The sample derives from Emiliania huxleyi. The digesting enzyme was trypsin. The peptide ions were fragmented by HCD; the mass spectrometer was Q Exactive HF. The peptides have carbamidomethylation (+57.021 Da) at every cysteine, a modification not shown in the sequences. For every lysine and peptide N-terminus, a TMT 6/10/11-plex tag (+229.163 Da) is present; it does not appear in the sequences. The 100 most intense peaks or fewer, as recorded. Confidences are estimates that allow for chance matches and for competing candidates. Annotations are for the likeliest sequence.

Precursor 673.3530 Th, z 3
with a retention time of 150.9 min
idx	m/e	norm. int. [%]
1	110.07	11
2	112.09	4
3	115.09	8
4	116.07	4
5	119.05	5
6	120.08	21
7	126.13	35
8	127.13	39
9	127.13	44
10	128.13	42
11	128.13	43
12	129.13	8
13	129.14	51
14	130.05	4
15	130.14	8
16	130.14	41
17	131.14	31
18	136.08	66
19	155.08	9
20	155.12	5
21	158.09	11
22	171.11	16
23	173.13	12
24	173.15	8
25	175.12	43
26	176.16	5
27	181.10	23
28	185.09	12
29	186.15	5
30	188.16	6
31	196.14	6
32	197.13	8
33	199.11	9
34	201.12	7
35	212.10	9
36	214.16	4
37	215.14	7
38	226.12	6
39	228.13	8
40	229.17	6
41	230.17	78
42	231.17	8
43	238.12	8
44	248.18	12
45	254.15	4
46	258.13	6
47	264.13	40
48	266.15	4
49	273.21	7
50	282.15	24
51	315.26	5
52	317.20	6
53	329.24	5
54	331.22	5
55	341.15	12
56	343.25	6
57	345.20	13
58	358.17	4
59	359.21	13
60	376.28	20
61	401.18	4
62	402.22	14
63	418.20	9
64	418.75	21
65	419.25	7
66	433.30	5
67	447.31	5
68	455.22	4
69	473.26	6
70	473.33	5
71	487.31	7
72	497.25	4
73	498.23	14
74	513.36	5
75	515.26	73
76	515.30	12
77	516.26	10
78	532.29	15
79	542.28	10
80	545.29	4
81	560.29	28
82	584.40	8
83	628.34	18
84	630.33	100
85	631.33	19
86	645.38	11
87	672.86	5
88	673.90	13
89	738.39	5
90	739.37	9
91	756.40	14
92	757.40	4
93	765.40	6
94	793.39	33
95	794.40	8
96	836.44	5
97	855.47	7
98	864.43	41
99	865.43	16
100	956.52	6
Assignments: y(1) +R at 175.12, y(3)(2+) +GE at 181.10, y(4) +G at 418.20, y(5) +P at 515.26, y(5)(2+) at 258.13, y(6) +L at 628.34, y(7) +Q at 756.40, y(8) +V at 855.47, y(9) +T at 956.52, b(1) +D at 345.20, b(2) +G at 402.22, b(3) +I at 515.30, b(4) +D at 630.33, b(5) +Y at 793.39, b(6) +A at 864.43, y(1)-NH3 at 158.09, y(4)-NH3 at 401.18, y(5)-H2O at 497.25, y(5)-NH3 at 498.23, y(7)-H2O at 738.39, y(7)-NH3 at 739.37, a(1) at 317.20, a(3) at 487.31, a(5) at 765.40, a(6) at 836.44, int PG at 155.08, int GI at 171.11, int TV-CO at 173.13, int PT at 199.11, int TV at 201.12, int PGG at 212.10, int VQ at 228.13, int PGGE at 341.15, imm R-NH3 at 112.09, imm Y at 136.08, intact tag at 230.17, reporter ion at 126.13, reporter ion at 127.13, reporter ion at 127.13, reporter ion at 128.13, reporter ion at 128.13, reporter ion at 129.13, reporter ion at 129.14, reporter ion at 130.14, reporter ion at 130.14, reporter ion at 131.14, intact tag 13C at 231.17, y(5) 13C at 516.26, b(4) 13C at 631.33, y(7) 13C at 757.40, b(5) 13C at 794.40, b(6) 13C at 865.43
Sequence: DGIDYAPTTVQLPGGER, high, 99%
Mass error: +2.6 ppm | Backbone bonds with an ion: 14 of 16 | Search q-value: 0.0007 | Order taken from the database: P7-T8, G15-E16